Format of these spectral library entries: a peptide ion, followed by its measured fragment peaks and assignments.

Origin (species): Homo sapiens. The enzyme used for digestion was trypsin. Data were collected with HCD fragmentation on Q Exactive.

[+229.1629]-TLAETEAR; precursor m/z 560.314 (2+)
[
157.097 (31)
158.093 (189) <y_1-NH3>
167.082 (72)
173.150 (33)
175.119 (512) <y_1>
175.157 (34)
176.160 (40)
185.092 (32)
188.160 (95)
213.087 (31) <int(ET-H2O)>
229.130 (169) <y_2-NH3>
230.170 (728) <intact tag>
231.098 (37) <int(ET)>
246.156 (999) <y_2>
248.181 (649)
287.192 (100)
302.135 (30) <int(AET)>
303.223 (91) <a_1>
331.218 (303) <b_1>
359.213 (110)
376.276 (393)
416.234 (87)
416.309 (31) <a_2>
444.303 (223) <b_2>
447.314 (66)
473.255 (83)
476.247 (201) <y_4>
477.324 (324)
489.288 (168)
499.271 (83)
515.340 (288) <b_3>
517.282 (350)
538.302 (78)
544.291 (33)
570.307 (71)
587.334 (67)
588.319 (433)
605.289 (61) <y_5>
606.366 (84)
616.388 (90) <a_4>
644.326 (45)
644.382 (457) <b_4>
645.323 (76)
663.390 (90)
676.330 (120) <y_6>
701.404 (30)
727.419 (112) <b_5-H2O>
745.432 (244) <b_5>
754.391 (73)
772.404 (76)
778.417 (95)
789.409 (101) <y_7>
846.480 (105) <a_6>
856.460 (76) <b_6-H2O>
871.521 (38)
874.473 (313) <b_6>
890.461 (128)
918.473 (37)
944.475 (34)
945.478 (86)
961.495 (133)
962.496 (549)
964.502 (157)
965.504 (177)
]
Chance of being right: 99%

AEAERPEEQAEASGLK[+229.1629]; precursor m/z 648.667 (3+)
[
155.081 (98)
173.092 (423) <a_2>
175.119 (45)
176.831 (37)
188.160 (40)
199.108 (53) <int(PE-CO)>
201.087 (580) <b_2>
218.279 (35)
224.309 (44)
227.103 (49) <int(PE)>
230.170 (406) <intact tag>
240.097 (57)
243.039 (43)
248.181 (245)
253.908 (38)
266.653 (40)
272.107 (43)
272.123 (68) <b_3>
294.343 (38)
331.275 (45)
339.397 (36)
347.074 (38)
356.144 (62) <int(PEE)>
365.401 (44)
376.275 (999) <y_1>
392.271 (48)
401.167 (46) <b_4>
416.416 (45)
477.995 (41)
484.203 (52) <int(PEEQ)>
489.358 (410) <y_2>
529.269 (57) <a_5>
529.651 (84)
546.381 (608) <y_3>
553.327 (55)
555.236 (51) <int(PEEQA)>
557.267 (60) <b_5>
583.280 (49)
587.762 (46)
617.357 (82)
633.366 (66)
633.413 (825) <y_4>
704.448 (360) <y_5>
758.445 (67)
783.364 (176) <b_7>
808.376 (52)
812.390 (99)
828.988 (53)
833.490 (58) <y_6>
840.383 (256)
846.178 (59)
884.420 (89)
912.407 (363) <b_8>
1012.472 (93) <a_9>
1040.458 (319) <b_9>
1083.504 (170) <a_10>
1111.500 (249) <b_10>
1147.374 (60)
1191.467 (60)
1212.535 (70)
1240.541 (100) <b_11>
1757.011 (60)
1762.024 (61)
1875.366 (73)
]
Chance of being right: 99%

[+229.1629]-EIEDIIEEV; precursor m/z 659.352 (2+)
[
120.081 (16)
183.113 (100)
195.077 (19)
201.124 (11)
211.108 (12)
213.087 (16)
215.139 (22) <int(IE-CO)>
229.118 (143) <y_2-H2O>
230.170 (51) <intact tag>
231.097 (32) <int(EE-CO)>
241.082 (69) <int(EE-H2O)>
243.134 (31) <int(IE)>
247.129 (11) <y_2>
248.181 (10)
259.092 (43) <int(EE)>
331.218 (23) <a_1>
340.150 (10)
358.160 (13) <y_3-H2O>
359.212 (82) <b_1>
444.301 (22) <a_2>
472.297 (61) <b_2>
573.345 (13) <a_3>
601.339 (61) <b_3>
644.382 (22)
698.356 (11) <b_4-H2O>
715.363 (29)
716.366 (999) <b_4>
801.456 (57) <a_5>
828.451 (17)
829.450 (393) <b_5>
914.540 (16) <a_6>
942.534 (78) <b_6>
1071.577 (32) <b_7>
]
Chance of being right: 99%

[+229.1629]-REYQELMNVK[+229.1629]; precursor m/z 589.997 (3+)
[
120.081 (73)
136.076 (250) <imm Y>
159.091 (30)
169.134 (51)
173.150 (67)
175.119 (99)
186.124 (48)
188.159 (31)
230.170 (862) <intact tag>
244.163 (78)
248.181 (677)
258.160 (29) <b_2 2+>
273.083 (155)
315.259 (30)
331.217 (77)
344.249 (48)
365.238 (96)
376.251 (31)
376.276 (999) <y_1>
386.167 (44)
389.724 (137)
390.200 (53)
393.233 (182)
403.722 (90) <b_4 2+>
444.303 (45)
454.245 (480)
467.748 (50)
468.243 (582) <b_5 2+>
475.344 (200) <y_2>
477.323 (195)
489.360 (321)
491.303 (30)
492.303 (156)
498.286 (110) <b_2-NH3>
510.785 (115)
524.784 (210) <b_6 2+>
548.316 (30)
572.362 (65) <y_3-NH3>
584.325 (51) <precursor-NH3 3+>
602.445 (139)
605.390 (107)
647.326 (122) <b_8 2+>
647.430 (112)
648.319 (28)
648.432 (143)
661.351 (98) <b_3-NH3>
678.377 (51) <b_3>
720.427 (214) <y_4>
734.426 (142)
735.447 (56)
759.467 (54)
789.408 (87) <b_4-NH3>
797.419 (30)
805.933 (88)
806.432 (120) <b_4>
833.510 (47) <y_5>
840.513 (56)
848.473 (130)
907.481 (90) <a_5>
918.451 (111) <b_5-NH3>
935.477 (245) <b_5>
1048.564 (81) <b_6>
1091.531 (77)
1294.648 (52)
]
Chance of being right: 99%

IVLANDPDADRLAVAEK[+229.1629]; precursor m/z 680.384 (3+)
[
136.076 (69)
157.133 (81) <int(LA-CO)>
175.119 (58)
176.160 (28)
185.128 (66) <int(LA)>
185.165 (629) <a_2>
188.160 (29)
213.087 (52) <int(DP)>
213.160 (433) <b_2>
230.077 (37) <int(ND)>
230.170 (384) <intact tag>
241.082 (52)
247.108 (38)
248.181 (181)
258.108 (66)
265.118 (41)
275.102 (29)
284.197 (39) <int(VLA)>
292.129 (27)
301.115 (42) <int(AND)>
326.244 (53) <b_3>
376.276 (426) <y_1>
399.151 (45) <int(DPDA)>
403.161 (38)
447.314 (46)
475.344 (103)
505.318 (109) <y_2>
508.327 (205) <y_7 2+>
526.288 (42)
538.224 (27)
543.308 (29)
552.801 (30)
555.254 (46) <int(PDADR)>
561.804 (87)
562.376 (70)
563.379 (113)
576.356 (222) <y_3>
597.325 (47)
601.359 (426) <y_9 2+>
658.870 (29) <y_10 2+>
675.419 (87) <y_4>
694.419 (31)
695.419 (104)
698.886 (48) <y_11-NH3 2+>
706.894 (29)
707.399 (999) <y_11 2+>
732.480 (54)
746.461 (118) <y_5>
764.911 (46) <y_12 2+>
808.503 (35)
821.934 (72) <y_13 2+>
857.452 (135) <y_14 2+>
859.545 (51) <y_6>
909.479 (33)
913.994 (146) <y_15 2+>
939.552 (30)
1038.522 (32)
1043.582 (31)
1047.592 (33)
1056.530 (47)
1255.665 (107)
1259.671 (104)
1556.774 (27)
1672.865 (31)
]
Chance of being right: 99%

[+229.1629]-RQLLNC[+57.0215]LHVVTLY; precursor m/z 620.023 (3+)
[
120.081 (79)
136.076 (225) <imm Y>
165.055 (32)
171.149 (27)
175.119 (25)
182.081 (79) <y_1>
183.113 (22) <int(VT-H2O)>
187.144 (227) <int(TL-CO)>
201.123 (28) <int(VT)>
215.139 (62) <int(TL)>
230.170 (184) <intact tag>
233.128 (57)
237.134 (22) <int(HV)>
248.181 (137)
261.123 (37)
295.164 (32) <y_2>
370.752 (22) <b_4 2+>
376.276 (67)
379.267 (28)
398.760 (222)
407.912 (26)
412.911 (699)
422.243 (308)
427.774 (159) <b_5 2+>
429.215 (22)
436.286 (119)
445.933 (68)
446.602 (26)
447.287 (123)
461.284 (71)
462.285 (243)
481.274 (28)
493.792 (562)
496.262 (29)
497.304 (27) <b_2-NH3>
507.789 (834) <b_6 2+>
515.967 (75)
516.303 (123)
518.827 (83)
542.815 (132)
550.334 (498)
557.349 (65)
564.331 (999) <b_7 2+>
599.359 (94)
602.299 (23)
610.869 (27)
624.350 (73) <b_8-NH3 2+>
627.414 (24) <b_3>
632.861 (676) <b_8 2+>
667.327 (69)
668.898 (63)
682.397 (106) <b_9 2+>
773.947 (82) <b_11-NH3 2+>
854.542 (28) <b_5>
923.563 (103)
986.574 (70) <a_6>
997.545 (27) <b_6-NH3>
1014.578 (62) <b_6>
1015.565 (29)
1099.662 (185) <a_7>
1111.636 (34)
1127.651 (187) <b_7>
1523.355 (23)
1617.427 (26)
]
Chance of being right: 99%